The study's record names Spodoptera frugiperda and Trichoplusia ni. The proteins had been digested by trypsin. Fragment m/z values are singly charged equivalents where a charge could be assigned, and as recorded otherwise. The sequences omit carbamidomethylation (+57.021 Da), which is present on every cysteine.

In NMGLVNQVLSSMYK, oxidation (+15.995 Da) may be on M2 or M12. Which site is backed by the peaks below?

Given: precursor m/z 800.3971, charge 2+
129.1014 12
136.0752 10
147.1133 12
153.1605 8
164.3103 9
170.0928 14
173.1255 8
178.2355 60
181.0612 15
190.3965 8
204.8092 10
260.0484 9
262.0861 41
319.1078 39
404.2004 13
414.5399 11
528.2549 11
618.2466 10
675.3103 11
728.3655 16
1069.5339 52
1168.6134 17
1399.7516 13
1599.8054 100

With the modification at M2, the peptide reads NM[+15.9949]GLVNQVLSSMYK. A fit to b(2) at 262.0861, b(3) at 319.1078 and y(9) at 1069.5339 is obtained with M2 and not with M12.

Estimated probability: 0.99
Fragment matches: y(1)-H2O at 129.1014, imm Y at 136.0752, y(1) at 147.1133, b(2) at 262.0861, b(3) at 319.1078, y(4) at 528.2549, y(6) at 728.3655, y(9) at 1069.5339, y(10) at 1168.6134